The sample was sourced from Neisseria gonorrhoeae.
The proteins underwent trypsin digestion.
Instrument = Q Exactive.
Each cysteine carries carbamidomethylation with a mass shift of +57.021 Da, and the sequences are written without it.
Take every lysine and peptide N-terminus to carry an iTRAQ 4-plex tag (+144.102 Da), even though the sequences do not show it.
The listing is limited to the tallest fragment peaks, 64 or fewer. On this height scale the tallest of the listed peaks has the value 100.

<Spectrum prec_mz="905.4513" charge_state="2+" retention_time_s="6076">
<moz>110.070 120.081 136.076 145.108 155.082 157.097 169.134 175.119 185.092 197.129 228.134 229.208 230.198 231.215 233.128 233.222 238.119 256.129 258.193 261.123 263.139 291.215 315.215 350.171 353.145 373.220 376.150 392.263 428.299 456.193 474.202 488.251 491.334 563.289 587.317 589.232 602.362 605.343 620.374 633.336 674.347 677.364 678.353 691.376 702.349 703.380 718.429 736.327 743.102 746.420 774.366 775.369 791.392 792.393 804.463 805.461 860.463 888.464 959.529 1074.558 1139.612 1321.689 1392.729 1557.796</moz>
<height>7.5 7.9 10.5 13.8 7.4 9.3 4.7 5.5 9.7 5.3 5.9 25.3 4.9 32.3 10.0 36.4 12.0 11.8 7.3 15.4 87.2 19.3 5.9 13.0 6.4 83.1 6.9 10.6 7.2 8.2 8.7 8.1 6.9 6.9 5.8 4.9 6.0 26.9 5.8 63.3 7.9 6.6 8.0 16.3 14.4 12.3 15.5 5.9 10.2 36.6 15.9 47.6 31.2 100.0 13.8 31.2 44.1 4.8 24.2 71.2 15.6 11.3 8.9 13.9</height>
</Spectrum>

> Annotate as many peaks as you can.
- 263.139: y(2) +PF
- 350.171: y(3) +S
- 736.327: y(7)
- 258.193: b(1) +L
- 373.220: b(2) +D
- 633.336: b(4) +PY
- 746.420: b(5) +I
- 860.463: b(6) +N
- 959.529: b(7) +V
- 1074.558: b(8) +D
- 230.198: a(1)
- 605.343: a(4)
- 718.429: a(5)
- 238.119: int(PGT-H2O)
- 256.129: int(PGT)
- 376.150: int(DPY)
- 474.202: int(PGTMS)
- 488.251: int(PYIN)
- 587.317: int(PYINV)
- 702.349: int(PYINVD)
- 120.081: imm. F
- 136.076: imm. Y
- 145.108: tag ion

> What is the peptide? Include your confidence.
LDPYINVDPGTMSPF
Confidence in the match: very high, 99%
Alternatives: -

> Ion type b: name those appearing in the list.
b1, b2, b4, b5, b6, b7 and b8.

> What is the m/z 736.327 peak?
The ion at m/z 736.327 is y(7), corresponding to the last 7 residues (PGTMSPF), charge 1+.

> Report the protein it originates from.
CTP synthase (pyrG, Q5F7G6), residues 40 to 54.